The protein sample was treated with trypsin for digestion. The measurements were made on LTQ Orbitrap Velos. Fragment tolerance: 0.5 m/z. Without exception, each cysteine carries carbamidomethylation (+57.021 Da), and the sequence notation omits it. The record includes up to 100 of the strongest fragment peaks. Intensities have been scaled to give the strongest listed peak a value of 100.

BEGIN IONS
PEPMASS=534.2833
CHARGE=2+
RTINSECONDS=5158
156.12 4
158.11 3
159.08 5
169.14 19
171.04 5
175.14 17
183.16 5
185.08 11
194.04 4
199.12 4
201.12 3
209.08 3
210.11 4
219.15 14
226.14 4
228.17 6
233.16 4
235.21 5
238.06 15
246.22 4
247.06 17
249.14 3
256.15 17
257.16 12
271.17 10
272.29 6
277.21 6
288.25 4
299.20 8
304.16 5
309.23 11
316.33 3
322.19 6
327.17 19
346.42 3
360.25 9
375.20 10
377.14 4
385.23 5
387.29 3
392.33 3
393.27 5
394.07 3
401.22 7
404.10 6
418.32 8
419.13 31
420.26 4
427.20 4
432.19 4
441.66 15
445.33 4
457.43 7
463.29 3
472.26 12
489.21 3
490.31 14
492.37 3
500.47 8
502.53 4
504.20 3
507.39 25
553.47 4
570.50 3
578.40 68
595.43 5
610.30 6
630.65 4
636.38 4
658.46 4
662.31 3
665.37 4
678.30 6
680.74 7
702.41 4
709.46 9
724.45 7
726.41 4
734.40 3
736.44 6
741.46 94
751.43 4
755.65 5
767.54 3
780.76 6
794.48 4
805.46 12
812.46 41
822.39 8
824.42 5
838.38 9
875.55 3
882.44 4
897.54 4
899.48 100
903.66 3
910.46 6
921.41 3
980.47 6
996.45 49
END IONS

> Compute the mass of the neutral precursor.
1066.552 Da [(m/z − 1.00728) × 2].

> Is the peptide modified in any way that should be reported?
Modifications to report: none.

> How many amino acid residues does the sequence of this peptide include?
Residues: 10.

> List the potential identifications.
APSAYANFVK [0.99]

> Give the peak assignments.
y8 899.48 | y6 741.46 | y5 578.40 | y9 996.45 | y7 812.46 | y4 507.39 | b2 169.14 | b4 327.17 | b3 256.15 | b3-H2O 238.06 | b5 490.31 | b5-H2O 472.26 | b8-NH3 805.46 | b4-H2O 309.23 | y3-H2O 375.20 | a4 299.20 | b8 822.39 | y6-NH3 724.45 | y3 393.27 | y8-NH3 882.44 | y2 246.22 | b9 921.41

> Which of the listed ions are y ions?
y2, y3, y4, y5, y6, y7, y8 and y9.

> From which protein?
Kinetoplast-associated protein, putative (CGC20_19240, A0A504XL21), residues 84 to 93; it is shared, with other genes numbering 1.

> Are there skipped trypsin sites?
None were missed.

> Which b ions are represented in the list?
b2, b3, b4, b5, b8 and b9.